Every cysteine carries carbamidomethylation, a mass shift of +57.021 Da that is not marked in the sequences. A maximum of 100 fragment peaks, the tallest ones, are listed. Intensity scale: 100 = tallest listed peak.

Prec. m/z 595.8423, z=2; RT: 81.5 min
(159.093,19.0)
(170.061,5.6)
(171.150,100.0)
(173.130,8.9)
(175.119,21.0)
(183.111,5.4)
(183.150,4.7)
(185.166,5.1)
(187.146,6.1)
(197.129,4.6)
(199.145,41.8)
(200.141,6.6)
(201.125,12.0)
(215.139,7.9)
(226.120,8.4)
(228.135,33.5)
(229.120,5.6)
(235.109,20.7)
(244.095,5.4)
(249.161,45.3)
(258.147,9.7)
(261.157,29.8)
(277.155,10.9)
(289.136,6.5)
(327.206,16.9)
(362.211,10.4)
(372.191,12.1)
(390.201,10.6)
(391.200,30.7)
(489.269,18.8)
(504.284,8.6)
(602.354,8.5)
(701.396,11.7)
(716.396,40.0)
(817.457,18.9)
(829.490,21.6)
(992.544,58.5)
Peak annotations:
mz,ion
261.157,y2 +NK
390.201,y3 +E
489.269,y4 +V
602.354,y5 +L
716.396,y6 +N
992.544,y8 +YI
199.145,b2 +VV
362.211,b3 +Y
372.191,y3-H2O
171.150,a2
200.141,IN-CO internal
201.125,VE-CO internal
228.135,IN internal
229.120,VE internal
244.095,EN internal
249.161,YI-CO internal
277.155,YI internal
327.206,NLV internal
391.200,YIN internal
504.284,YINL internal
Best candidate: VVYINLVENK
Assignment confidence: very high, 99%
Matched intensity: 73%
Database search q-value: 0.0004
From protein: Uncharacterized protein (THAPSDRAFT_25840, B8CG97)
Residues: 178-187
Stretches of unproven order: N9-K10

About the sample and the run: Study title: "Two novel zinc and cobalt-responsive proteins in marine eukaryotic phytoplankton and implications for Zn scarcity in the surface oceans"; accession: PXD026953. Conditions of this sample: organism: Thalassiosira pseudonana; strain: CCMP1335; material: whole cells; treatment: cobalt added (no zinc); time: log phase; medium: EDTA-buffered trace metal seawater medium. The proteins had been digested by trypsin. Spectra were acquired on Q Exactive.